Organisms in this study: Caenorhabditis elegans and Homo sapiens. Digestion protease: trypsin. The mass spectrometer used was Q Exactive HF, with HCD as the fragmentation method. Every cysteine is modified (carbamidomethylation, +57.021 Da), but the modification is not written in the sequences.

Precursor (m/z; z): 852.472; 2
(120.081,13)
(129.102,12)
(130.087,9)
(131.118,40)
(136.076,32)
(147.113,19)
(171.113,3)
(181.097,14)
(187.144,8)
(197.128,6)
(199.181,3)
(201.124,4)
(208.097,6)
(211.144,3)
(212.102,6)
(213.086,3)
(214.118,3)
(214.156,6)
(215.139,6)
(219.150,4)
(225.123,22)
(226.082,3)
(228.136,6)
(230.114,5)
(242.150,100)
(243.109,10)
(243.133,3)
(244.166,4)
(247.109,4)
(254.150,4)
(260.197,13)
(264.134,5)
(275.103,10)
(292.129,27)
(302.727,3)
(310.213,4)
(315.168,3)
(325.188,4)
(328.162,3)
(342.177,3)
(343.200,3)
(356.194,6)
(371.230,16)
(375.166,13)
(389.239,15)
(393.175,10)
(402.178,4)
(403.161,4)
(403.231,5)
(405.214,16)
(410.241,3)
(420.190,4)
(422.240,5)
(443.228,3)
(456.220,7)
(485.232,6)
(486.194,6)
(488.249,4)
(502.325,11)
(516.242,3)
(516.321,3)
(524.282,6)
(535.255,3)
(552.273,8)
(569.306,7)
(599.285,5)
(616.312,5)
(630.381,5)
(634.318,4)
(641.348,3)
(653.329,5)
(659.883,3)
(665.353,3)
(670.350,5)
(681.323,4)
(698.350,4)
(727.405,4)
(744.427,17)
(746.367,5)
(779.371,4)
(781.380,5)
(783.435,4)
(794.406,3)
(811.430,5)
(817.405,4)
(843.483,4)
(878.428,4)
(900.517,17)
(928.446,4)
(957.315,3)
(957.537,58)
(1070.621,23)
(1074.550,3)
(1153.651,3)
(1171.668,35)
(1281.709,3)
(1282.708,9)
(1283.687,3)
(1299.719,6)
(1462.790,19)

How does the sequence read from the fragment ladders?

The precursor sits at m/z 852.472 with charge 2+, so the neutral mass is 1702.929 Da.

Reading the y ions from the C-terminus, with water plus a proton (19.018) as the start:
y1 147.113: +128.095 = K
y2 260.197: +113.084 = L/I
y3 389.239: +129.042 = E
y4 502.325: +113.086 = L/I
y5 630.381: +128.056 = Q
y6 744.427: +114.046 = N
y7 843.483: +99.056 = V
y8 900.517: +57.034 = G
y9 957.537: +57.020 = G
y10 1070.621: +113.084 = L/I
y11 1171.668: +101.047 = T
y12 1299.719: +128.051 = Q
y13 1462.790: +163.071 = Y
End of the y ladder to MH+: 241.15 = a gap consistent with L/I + Q

Start at 1.007 (a proton) and follow the b series from the N-terminus:
b2 242.150: +241.143 = a gap consistent with L/I + Q
b3 405.214: +163.064 = Y
b5 634.318: +229.104 = a gap consistent with Q + T
b 1074.550: +440.232 = an open gap

What the steps support is (241.143 Da)YQTLGGVNQLELK; they leave the rest open. Any L could be I.

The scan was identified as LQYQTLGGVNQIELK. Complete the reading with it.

- LQ: calculated 241.143, observed 241.143
Whole peptide: calculated 1702.925 Da, measured 1702.929.

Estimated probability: 99%
Annotation: 129.102 -> y1-H2O, 130.087 -> y1-NH3, 136.076 -> imm(Y), 147.113 -> y1, 171.113 -> LG internal, 187.144 -> TL-CO internal, 197.128 -> TL-H2O internal, 212.102 -> QT-H2O internal, 214.118 -> VN internal, 214.156 -> a2, 215.139 -> TL internal, 225.123 -> b2-NH3, 228.136 -> LGG internal, 230.114 -> QT internal, 242.150 -> b2, 243.109 -> NQ internal, 243.133 -> IE internal, 260.197 -> y2, 264.134 -> QY-CO internal, 292.129 -> QY internal, 325.188 -> QTL-H2O internal, 328.162 -> GGVN internal, 342.177 -> VNQ internal, 343.200 -> QTL internal, 356.194 -> NQI internal, 371.230 -> y3-H2O, 375.166 -> YQT-H2O internal, 389.239 -> y3, 393.175 -> YQT internal, 405.214 -> b3, 420.190 -> QYQ internal, 485.232 -> NQIE internal, 502.325 -> y4, 516.242 -> b4-NH3, 616.312 -> b5-H2O, 630.381 -> y5, 634.318 -> b5, 727.405 -> y6-NH3, 744.427 -> y6, 843.483 -> y7, 900.517 -> y8, 957.537 -> y9, 1070.621 -> y10, 1074.550 -> b10, 1153.651 -> y11-H2O, 1171.668 -> y11, 1281.709 -> y12-H2O, 1282.708 -> y12-NH3, 1299.719 -> y12, 1462.790 -> y13